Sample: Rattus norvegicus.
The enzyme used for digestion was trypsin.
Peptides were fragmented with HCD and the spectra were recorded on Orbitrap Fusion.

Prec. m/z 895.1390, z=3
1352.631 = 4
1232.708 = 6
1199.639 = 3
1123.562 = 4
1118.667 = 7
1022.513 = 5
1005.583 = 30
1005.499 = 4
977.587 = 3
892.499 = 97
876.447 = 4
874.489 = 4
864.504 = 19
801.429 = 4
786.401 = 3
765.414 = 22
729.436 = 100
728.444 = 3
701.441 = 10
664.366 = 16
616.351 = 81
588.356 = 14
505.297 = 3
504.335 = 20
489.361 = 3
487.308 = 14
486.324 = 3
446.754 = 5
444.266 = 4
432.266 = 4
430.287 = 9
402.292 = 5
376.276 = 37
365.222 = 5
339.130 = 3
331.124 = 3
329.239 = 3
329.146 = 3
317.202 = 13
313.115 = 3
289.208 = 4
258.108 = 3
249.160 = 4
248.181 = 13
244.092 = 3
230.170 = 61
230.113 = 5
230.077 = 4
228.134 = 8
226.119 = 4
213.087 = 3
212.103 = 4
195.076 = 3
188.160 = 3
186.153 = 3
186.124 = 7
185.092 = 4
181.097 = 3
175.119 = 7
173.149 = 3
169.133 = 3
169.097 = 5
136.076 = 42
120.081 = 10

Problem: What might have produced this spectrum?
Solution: (+229.16)-SLGELYILNVNDTQETC(+57.02)QK(+229.16), 99%

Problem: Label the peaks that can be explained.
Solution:
729.436,b5
892.499,b6
616.351,b4
230.170,intact tag
136.076,imm(Y)
376.276,y1
1005.583,b7
765.414,y4
504.335,y2
864.504,a6
664.366,y3
487.308,b3
588.356,a4
317.202,b1
701.441,a5
430.287,b2
228.134,int LN
1118.667,b8
1232.708,b9
230.113,int TQ
402.292,a2
1022.513,y6
230.077,int ND
212.103,int TQ-H2O
1123.562,y7
876.447,y5-H2O
289.208,a1
874.489,b6-H2O
1352.631,y9
977.587,a7
331.124,int NDT
313.115,int NDT-H2O
258.108,int QE
329.146,int VND
486.324,y2-H2O

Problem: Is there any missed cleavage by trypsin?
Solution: None present.

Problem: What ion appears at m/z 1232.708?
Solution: Peak m/z 1232.708 -> b9: the first 9 residues (SLGELYILN), charge 1+.